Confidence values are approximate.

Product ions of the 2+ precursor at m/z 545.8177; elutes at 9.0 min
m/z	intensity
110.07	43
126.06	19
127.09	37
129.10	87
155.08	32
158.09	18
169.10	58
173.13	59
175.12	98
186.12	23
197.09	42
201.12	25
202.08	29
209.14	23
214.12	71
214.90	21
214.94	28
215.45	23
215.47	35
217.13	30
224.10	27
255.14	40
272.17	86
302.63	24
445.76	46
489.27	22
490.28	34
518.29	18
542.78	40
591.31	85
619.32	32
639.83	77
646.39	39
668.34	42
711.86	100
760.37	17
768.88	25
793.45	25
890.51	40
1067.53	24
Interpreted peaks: 175.12 (y1 +R) | 518.29 (y4 +ETI) | 646.39 (y5 +K) | 793.45 (y6 +F) | 890.51 (y7 +P) | 445.76 (y7 2+) | 489.27 (y8 2+ +S) | 201.12 (b2 +IS) | 158.09 (y1-NH3) | 173.13 (a2)
Putative IDs:
* ISPFKETIR | 99%
Modified residues: none
Monoisotopic mass: 1089.6182 Da
Error: +2.4 ppm
Protein: 2-C-methyl-D-erythritol 2,4-cyclodiphosphate synthase (LOC100821610, I1ICM2)
Protein positions: 172-180
Species: Brachypodium distachyon
Measured neutral mass: 1089.621 Da

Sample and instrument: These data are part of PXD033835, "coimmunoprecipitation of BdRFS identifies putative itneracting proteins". Organism of origin: Brachypodium distachyon. Peptides were produced with trypsin as the protease. Spectra from Q Exactive HF, fragmentation method HCD.